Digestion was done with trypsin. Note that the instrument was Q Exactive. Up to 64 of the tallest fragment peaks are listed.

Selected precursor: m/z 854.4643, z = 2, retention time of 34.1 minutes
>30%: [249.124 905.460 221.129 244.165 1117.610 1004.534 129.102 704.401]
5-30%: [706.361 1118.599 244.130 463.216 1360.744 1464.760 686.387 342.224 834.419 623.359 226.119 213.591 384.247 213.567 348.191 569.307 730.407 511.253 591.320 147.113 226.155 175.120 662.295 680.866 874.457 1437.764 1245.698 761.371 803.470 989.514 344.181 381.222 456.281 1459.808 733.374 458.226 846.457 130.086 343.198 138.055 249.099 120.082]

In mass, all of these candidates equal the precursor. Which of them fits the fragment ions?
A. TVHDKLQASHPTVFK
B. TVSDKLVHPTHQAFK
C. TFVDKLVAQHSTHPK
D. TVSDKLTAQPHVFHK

C fits best. Matched b and y ions by option: 1 for A, 1 for B, 22 for C and 1 for D.

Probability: 99%
Interpreted peaks:
| m/z | ion |
|---|---|
| 249.12 | b2 |
| 905.46 | y8 |
| 221.13 | a2 |
| 244.17 | y2 |
| 1117.61 | y10 |
| 1004.53 | y9 |
| 129.10 | y1-H2O |
| 704.40 | b6 |
| 706.36 | y6 |
| 244.13 | int(DK) |
| 463.22 | b4 |
| 1360.74 | y12 |
| 1464.76 | b13 |
| 686.39 | b6-H2O |
| 834.42 | y7 |
| 623.36 | y11²⁺ |
| 348.19 | b3 |
| 569.31 | y5 |
| 730.41 | y13²⁺ |
| 591.32 | b5 |
| 147.11 | y1 |
| 226.16 | y2-H2O |
| 680.87 | y12²⁺ |
| 1245.70 | y11 |
| 803.47 | b7 |
| 381.22 | y3 |
| 456.28 | int(VDKL) |
| 1459.81 | y13 |
| 130.09 | y1-NH3 |
| 343.20 | int(VDK) |
| 120.08 | Imm-F |